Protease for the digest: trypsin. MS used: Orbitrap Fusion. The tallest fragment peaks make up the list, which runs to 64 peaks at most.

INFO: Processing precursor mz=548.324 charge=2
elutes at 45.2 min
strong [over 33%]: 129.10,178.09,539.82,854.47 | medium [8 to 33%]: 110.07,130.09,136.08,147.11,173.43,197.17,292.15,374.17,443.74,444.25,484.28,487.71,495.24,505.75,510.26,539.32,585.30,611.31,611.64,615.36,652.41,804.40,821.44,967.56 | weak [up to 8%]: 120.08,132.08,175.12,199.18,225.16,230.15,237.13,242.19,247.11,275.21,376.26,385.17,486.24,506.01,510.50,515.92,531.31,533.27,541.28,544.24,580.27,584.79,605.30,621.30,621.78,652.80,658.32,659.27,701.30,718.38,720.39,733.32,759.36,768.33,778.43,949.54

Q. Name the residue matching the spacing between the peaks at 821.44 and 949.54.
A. Peak-to-peak difference 128.10; matches lysine (K), residue mass 128.09.

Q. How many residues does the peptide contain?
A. The peptide is 9 residues long.

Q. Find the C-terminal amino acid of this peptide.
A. K, that is, lysine.

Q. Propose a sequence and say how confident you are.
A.
* KISDYITKK (secure)

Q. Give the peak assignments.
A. 129.10: y1-H2O | 130.09: y1-NH3 | 136.08: imm Y | 147.11: y1 | 225.16: b2-NH3 | 242.19: b2 | 275.21: y2 | 376.26: y3 | 444.25: b4 | 484.28: y8++ | 539.32: p-H2O++ | 539.82: p-NH3++ | 652.41: y5 | 720.39: b6 | 821.44: b7 | 854.47: y7 | 949.54: b8 | 967.56: y8

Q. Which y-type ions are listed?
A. y1, y2, y3, y5, y7 and y8.

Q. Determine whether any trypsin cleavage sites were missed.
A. The missed-cleavage count is 2, with no cut after K1 and K8.

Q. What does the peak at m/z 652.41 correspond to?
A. m/z 652.41 is y5: the last 5 residues (YITKK), charge 1+.